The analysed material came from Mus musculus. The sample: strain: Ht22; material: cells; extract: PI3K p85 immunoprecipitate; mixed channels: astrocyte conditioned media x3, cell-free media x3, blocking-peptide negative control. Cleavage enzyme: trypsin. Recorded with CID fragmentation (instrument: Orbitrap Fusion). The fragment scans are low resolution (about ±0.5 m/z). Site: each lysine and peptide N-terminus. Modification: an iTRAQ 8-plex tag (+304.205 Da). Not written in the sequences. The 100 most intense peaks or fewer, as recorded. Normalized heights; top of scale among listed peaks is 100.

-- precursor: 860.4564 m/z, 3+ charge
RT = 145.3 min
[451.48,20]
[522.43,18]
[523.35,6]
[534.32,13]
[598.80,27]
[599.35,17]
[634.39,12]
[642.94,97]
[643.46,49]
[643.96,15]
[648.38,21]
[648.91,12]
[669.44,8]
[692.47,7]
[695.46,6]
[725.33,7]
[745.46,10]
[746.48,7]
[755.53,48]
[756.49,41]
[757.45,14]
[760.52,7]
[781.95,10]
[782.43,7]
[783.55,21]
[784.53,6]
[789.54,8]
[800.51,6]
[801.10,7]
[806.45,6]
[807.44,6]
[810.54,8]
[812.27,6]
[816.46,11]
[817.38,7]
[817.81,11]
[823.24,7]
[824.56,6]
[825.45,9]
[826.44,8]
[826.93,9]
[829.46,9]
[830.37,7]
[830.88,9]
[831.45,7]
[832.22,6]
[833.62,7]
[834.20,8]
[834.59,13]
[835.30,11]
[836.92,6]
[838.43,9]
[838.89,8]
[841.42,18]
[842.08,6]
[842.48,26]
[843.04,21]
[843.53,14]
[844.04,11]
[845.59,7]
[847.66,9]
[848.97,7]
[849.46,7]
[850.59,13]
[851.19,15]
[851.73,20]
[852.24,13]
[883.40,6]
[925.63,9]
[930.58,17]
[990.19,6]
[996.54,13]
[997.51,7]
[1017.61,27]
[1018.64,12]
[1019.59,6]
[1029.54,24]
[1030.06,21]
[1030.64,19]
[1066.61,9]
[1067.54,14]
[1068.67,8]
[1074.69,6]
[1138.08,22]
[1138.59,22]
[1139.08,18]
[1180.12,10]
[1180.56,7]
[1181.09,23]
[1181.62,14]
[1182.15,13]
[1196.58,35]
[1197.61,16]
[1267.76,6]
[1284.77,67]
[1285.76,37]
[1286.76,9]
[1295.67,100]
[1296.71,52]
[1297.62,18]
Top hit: SMMN(deam)GGLAEVPGLSFNFAK
Posterior probability: 95%
Formula: C101[13C]14H183N27[15N]2O33S2
Calculated mass: 2578.3385 Da
Share of listed intensity explained: 43%
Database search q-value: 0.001
Source protein: Peroxisomal multifunctional enzyme type 2 (Hsd17b4, P51660)
Residues: 384-402
Peak annotations: 451.48 = y1 | 522.43 = y2 | 598.80 = b9 2+ | 642.94 = y9 2+ | 648.38 = b10 2+ | 669.44 = y3 | 692.47 = y10 2+ | 781.95 = b13 2+ | 783.55 = y4 | 784.53 = y4 13C | 816.46 = b14-H2O 2+ | 825.45 = b14 2+ | 848.97 = y13 2+ | 883.40 = b6 | 930.58 = y5 | 996.54 = b7 | 997.51 = b7 13C | 1017.61 = y6 | 1018.64 = y6 13C | 1067.54 = b8 | 1068.67 = b8 13C | 1196.58 = b9 | 1197.61 = b9 13C | 1284.77 = y9 | 1285.76 = y9 13C | 1295.67 = b10 | 1296.71 = b10 13C